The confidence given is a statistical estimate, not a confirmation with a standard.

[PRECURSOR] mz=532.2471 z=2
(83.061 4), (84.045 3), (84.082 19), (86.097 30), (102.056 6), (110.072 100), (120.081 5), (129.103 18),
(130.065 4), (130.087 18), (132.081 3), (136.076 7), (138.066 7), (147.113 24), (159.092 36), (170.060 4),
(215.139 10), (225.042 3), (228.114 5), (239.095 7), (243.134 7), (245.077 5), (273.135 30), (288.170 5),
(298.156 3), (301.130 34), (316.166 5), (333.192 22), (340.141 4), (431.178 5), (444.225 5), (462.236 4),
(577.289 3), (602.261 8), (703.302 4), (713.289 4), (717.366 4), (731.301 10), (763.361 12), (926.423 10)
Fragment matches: 147.113 = y_1 +K, 333.192 = y_2 +W, 462.236 = y_3 +E, 763.361 = y_6 +SVD, 926.423 = y_7 +Y, 301.130 = b_2 +HY, 602.261 = b_5 +SVD, 731.301 = b_6 +E, 129.103 = y_1-H2O, 130.087 = y_1-NH3, 316.166 = y_2-NH3, 444.225 = y_3-H2O, 713.289 = b_6-H2O, 273.135 = a_2, 703.302 = a_6, 245.077 = int. DE, 431.178 = int. SVDE, 84.045 = E-H2O immonium, 84.082 = K-NH3 immonium, 102.056 = E immonium, 110.072 = H immonium, 136.076 = Y immonium, 159.092 = W immonium
Match: HYSVDEWK
Chance of being right: 0.99
Modified residues: none
Formula: C49H66N12O15
Precursor mass error: +2.4 ppm
Share of listed intensity explained: 78%
Bonds covered: 5 of 7
Residues whose order the peaks leave open: S3-D5

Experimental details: The proteins had been digested by trypsin. Peptide fragmentation: HCD.